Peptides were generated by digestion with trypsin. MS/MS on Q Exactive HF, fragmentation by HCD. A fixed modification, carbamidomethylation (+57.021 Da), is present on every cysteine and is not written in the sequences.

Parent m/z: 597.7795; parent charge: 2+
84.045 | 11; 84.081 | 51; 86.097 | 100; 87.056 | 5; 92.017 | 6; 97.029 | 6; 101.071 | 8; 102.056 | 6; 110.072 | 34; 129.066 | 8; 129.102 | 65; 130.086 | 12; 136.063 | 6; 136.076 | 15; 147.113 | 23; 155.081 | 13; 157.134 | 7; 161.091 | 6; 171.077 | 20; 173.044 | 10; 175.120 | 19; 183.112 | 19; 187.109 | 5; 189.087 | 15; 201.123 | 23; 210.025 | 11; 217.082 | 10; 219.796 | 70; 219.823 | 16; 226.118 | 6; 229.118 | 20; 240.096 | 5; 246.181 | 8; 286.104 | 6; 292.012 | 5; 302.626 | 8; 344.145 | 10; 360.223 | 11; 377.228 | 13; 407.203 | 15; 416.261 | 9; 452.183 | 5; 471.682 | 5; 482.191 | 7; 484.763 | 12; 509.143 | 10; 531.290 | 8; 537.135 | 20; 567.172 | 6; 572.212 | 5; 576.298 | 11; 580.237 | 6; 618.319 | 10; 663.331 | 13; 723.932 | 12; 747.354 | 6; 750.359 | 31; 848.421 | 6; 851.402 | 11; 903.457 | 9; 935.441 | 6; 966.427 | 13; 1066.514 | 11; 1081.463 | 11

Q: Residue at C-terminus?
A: Lysine, i.e. K.

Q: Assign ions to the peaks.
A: 86.097 -> Imm-L/I, 129.102 -> y1-H2O, 84.081 -> Imm-K-NH3, 750.359 -> y7, 201.123 -> a2, 147.113 -> y1, 229.118 -> b2, 966.427 -> y9, 663.331 -> y6, 130.086 -> y1-NH3, 576.298 -> y5, 360.223 -> y3, 851.402 -> y8, 84.045 -> Imm-E-H2O, 1081.463 -> y10, 344.145 -> b3, 246.181 -> y2, 102.056 -> Imm-E, 87.056 -> Imm-N

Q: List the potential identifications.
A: {"LDDTSSSENVK": "99%"}

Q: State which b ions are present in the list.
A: b2 and b3.